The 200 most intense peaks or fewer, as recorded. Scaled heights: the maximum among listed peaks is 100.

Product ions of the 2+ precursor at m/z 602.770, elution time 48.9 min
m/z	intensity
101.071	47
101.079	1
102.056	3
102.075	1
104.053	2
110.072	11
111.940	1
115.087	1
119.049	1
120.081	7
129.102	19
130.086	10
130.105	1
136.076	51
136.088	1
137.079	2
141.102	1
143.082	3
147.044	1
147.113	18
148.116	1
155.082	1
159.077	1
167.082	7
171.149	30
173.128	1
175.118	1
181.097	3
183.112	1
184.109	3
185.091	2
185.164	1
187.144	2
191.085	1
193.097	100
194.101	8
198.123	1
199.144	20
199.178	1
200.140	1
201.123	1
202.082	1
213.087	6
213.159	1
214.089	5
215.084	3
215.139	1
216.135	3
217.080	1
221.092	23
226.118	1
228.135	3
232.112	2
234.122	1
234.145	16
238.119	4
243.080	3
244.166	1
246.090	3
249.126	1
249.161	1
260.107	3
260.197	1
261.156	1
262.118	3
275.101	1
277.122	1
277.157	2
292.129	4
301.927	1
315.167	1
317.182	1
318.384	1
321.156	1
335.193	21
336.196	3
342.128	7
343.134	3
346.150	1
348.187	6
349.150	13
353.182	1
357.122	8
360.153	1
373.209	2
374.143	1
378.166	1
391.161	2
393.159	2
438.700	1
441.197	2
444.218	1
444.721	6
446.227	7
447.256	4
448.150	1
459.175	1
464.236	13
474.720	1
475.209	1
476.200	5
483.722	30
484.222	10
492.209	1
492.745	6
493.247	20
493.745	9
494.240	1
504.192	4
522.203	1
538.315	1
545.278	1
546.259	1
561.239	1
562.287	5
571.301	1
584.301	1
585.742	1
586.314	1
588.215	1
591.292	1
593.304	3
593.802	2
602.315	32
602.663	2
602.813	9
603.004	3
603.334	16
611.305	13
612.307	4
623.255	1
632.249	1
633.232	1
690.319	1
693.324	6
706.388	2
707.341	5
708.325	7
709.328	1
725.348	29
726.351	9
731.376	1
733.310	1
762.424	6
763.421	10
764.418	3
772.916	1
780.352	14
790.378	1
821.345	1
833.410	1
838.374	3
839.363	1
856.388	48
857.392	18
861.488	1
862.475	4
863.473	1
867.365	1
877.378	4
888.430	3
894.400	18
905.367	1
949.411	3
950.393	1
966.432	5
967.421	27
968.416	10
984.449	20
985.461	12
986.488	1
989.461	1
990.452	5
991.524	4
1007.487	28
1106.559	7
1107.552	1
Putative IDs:
1) GYQMNFETSK 99%
PTMs: none | Formula: C52H77N13O18S | Explained intensity: 59% | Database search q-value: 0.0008 | Organism: Mus musculus | Neutral mass: 1203.525 Da | Cleavage: one end was not made by the enzyme | Residues whose order the peaks leave open: G1-Y2
Explained peaks: 147.113: y1; 234.145: y2; 335.193: y3; 464.236: y4; 611.305: y5; 725.348: y6; 856.388: y7; 984.449: y8; 221.092: b2; 349.150: b3; 129.102: y1-H2O; 130.086: y1-NH3; 216.135: y2-H2O; 317.182: y3-H2O; 446.227: y4-H2O; 707.341: y6-H2O; 708.325: y6-NH3; 838.374: y7-H2O; 839.363: y7-NH3; 966.432: y8-H2O; 967.421: y8-NH3; 483.722: y8-H2O^2+; 193.097: a2; 321.156: a3; 232.112: int(QM-CO); 234.122: int(NF-CO); 246.090: int(MN); 260.107: int(QM); 262.118: int(NF); 292.129: int(YQ); 360.153: int(FET-H2O); 378.166: int(FET); 391.161: int(NFE); 393.159: int(MNF); 492.209: int(NFET); 522.203: int(MNFE); 101.071: imm(Q); 102.056: imm(E); 104.053: imm(M); 120.081: imm(F); 136.076: imm(Y); 102.075: imm(Q) iso1; 130.105: y1-H2O iso1; 137.079: imm(Y) iso1; 148.116: y1 iso1; 194.101: a2 iso1; 336.196: y3 iso1; 484.222: y8-H2O^2+ iso1; 612.307: y5 iso1; 709.328: y6-NH3 iso1; 726.351: y6 iso1; 857.392: y7 iso1; 968.416: y8-NH3 iso1; 985.461: y8 iso1

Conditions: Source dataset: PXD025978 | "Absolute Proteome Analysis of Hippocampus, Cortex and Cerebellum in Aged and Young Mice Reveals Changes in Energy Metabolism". Taxonomy: Mus musculus. Sample conditions: strain: C57BL/10J; extract: SDS lysate, MED FASP LysC and trypsin digest. Proteolytic enzyme: trypsin. Data were collected with HCD fragmentation on Q Exactive HF.